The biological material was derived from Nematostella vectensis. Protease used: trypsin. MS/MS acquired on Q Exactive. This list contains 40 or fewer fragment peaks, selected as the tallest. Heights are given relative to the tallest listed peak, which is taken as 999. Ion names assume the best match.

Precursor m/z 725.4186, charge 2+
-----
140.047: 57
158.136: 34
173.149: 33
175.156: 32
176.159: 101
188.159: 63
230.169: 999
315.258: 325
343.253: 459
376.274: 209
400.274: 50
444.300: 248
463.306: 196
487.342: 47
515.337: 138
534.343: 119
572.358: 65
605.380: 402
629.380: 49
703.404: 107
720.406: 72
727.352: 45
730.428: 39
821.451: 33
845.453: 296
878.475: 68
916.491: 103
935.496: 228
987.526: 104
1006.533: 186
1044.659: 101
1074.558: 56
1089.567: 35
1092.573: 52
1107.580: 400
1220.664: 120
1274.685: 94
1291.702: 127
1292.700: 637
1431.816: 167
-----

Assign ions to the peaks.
[(376.274, "y1"), (463.306, "y2"), (534.343, "y3"), (605.380, "y4"), (720.406, "y5"), (821.451, "y6"), (878.475, "y7"), (935.496, "y8"), (1006.533, "y9"), (1107.580, "y10"), (343.253, "b1"), (444.300, "b2"), (515.337, "b3"), (572.358, "b4"), (629.380, "b5"), (730.428, "b6"), (845.453, "b7"), (916.491, "b8"), (987.526, "b9"), (1074.558, "b10"), (1089.567, "y10-H2O"), (315.258, "a1"), (487.342, "a3"), (230.169, "cleaved tag")]

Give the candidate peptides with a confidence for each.
(tmt)-ITAGGTDAASK(tmt)
Conf.: 0.99

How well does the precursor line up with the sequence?
By calculation the m/z is 725.4193, which means an error of -1.0 ppm.